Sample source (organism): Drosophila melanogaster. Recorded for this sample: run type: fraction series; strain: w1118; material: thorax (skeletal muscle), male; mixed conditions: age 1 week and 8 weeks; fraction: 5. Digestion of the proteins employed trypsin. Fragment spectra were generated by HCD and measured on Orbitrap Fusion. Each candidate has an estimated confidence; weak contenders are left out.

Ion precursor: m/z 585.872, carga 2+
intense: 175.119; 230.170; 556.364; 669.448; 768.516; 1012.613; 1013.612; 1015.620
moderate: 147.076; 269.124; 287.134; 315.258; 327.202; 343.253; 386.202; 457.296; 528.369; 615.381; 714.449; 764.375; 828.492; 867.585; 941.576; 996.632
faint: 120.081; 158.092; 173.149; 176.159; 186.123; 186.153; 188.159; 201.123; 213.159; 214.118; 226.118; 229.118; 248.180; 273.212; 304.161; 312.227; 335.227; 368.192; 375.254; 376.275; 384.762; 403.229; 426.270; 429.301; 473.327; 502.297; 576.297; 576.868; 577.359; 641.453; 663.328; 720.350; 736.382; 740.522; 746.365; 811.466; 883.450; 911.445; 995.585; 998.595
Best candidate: (tmt)-LNVLVVER
Match confidence: high, 99%
Modified residues: a TMT 6/10/11-plex tag on the N-terminus; Elemental formula: C50[13C]4H96N13[15N]O14; Matched intensity: 66%; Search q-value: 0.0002; Precursor neutral mass: 1169.729 Da; Residues the ladder does not order: none
Peak annotations: {"158.092": "y1-NH3", "175.119": "y1", "186.123": "int. NV-CO", "201.123": "int. VE-CO", "213.159": "int. VL", "214.118": "int. NV", "229.118": "int. VE", "230.170": "cleaved tag", "287.134": "y2-NH3", "304.161": "y2", "312.227": "int. VLV", "315.258": "a1", "327.202": "int. NVL", "343.253": "b1", "386.202": "y3-NH3", "403.229": "y3", "426.270": "int. NVLV", "429.301": "a2", "457.296": "b2", "502.297": "y4", "528.369": "a3", "556.364": "b3", "576.868": "precursor-H2O²⁺", "577.359": "precursor-NH3²⁺", "615.381": "y5", "641.453": "a4", "669.448": "b4", "714.449": "y6", "740.522": "a5", "768.516": "b5", "811.466": "y7-NH3", "828.492": "y7", "867.585": "b6", "996.632": "b7"}